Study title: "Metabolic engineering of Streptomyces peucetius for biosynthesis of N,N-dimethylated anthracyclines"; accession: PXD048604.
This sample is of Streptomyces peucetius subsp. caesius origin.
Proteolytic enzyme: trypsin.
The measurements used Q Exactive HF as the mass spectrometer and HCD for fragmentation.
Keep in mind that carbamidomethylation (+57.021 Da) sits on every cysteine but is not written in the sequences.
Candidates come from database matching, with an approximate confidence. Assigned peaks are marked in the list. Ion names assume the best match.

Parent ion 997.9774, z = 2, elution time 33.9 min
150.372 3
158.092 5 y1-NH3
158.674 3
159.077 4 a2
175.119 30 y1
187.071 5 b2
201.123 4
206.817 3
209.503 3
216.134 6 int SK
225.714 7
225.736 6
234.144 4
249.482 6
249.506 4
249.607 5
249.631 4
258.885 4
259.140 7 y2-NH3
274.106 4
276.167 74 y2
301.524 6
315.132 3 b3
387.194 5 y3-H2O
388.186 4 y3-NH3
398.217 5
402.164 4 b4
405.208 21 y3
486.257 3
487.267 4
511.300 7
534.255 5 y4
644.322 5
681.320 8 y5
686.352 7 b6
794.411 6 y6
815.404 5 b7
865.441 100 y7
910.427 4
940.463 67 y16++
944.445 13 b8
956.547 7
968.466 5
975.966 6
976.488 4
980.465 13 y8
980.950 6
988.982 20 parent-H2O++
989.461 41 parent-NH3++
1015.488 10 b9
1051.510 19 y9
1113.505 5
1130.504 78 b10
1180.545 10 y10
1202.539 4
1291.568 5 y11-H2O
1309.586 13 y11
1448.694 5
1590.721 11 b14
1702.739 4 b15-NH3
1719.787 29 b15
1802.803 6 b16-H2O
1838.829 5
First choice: DAQSKREEADALFEETR, 99%
Modifications: none
Calculated monoisotopic mass: 1993.9341 Da
Precursor error: +3.1 ppm
Explained intensity: 82%
From protein: Cellulose-binding protein (OGH68_25175, A0ABY6IFF8)
Measured neutral mass: 1993.940 Da